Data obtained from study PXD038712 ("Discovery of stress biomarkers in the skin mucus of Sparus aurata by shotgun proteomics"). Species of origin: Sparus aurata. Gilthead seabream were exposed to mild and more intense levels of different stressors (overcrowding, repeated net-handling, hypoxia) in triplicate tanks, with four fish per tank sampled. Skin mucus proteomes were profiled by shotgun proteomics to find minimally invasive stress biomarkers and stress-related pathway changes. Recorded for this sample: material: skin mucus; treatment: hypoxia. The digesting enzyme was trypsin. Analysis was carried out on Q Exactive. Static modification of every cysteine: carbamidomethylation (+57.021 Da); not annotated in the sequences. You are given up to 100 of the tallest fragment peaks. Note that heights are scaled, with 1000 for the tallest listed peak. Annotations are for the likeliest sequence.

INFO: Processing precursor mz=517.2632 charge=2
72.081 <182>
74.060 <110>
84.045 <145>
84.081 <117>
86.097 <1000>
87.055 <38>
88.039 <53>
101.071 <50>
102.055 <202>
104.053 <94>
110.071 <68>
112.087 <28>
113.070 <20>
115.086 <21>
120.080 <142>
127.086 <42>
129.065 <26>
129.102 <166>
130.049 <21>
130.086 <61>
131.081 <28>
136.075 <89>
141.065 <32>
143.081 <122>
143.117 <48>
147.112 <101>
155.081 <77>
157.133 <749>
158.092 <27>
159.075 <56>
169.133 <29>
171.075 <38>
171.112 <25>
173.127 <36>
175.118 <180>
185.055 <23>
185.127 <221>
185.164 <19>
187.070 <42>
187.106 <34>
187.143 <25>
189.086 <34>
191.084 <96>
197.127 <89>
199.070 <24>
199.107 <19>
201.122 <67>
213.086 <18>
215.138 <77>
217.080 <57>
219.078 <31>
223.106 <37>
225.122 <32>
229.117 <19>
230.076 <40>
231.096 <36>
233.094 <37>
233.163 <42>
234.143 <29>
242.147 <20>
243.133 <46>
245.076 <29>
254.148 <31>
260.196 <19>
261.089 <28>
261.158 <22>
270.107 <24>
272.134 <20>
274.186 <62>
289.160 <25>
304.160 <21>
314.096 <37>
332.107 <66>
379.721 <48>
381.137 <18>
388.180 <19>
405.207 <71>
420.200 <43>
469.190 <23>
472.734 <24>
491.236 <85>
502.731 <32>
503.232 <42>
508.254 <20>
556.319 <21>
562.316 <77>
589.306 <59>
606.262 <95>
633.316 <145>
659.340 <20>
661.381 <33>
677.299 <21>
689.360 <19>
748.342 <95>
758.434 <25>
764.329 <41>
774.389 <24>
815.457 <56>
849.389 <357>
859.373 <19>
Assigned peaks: L/I immonium (86.097); a2 (157.133); y7 (849.389); b2 (185.127); E immonium (102.055); y1 (175.118); y5 (633.316); E-18 immonium (84.045); T immonium (74.060); y6 (748.342); y3 (405.207); int. TDD (332.107); D immonium (88.039); int. TDD-18 (314.096); R-17 immonium (112.087); y1-17 (158.092); y8-18^2 (472.734); y2 (304.160); parent-18^2 (508.254); y3-17 (388.180)
Call: AITDDITER, very strong, 99%
Modifications: none | Mass error: +3.0 ppm | Matched intensity: 49% | Protein match: Zgc:152891 (zgc:152891, A0A671UZ76) | Measured neutral mass: 1032.512 Da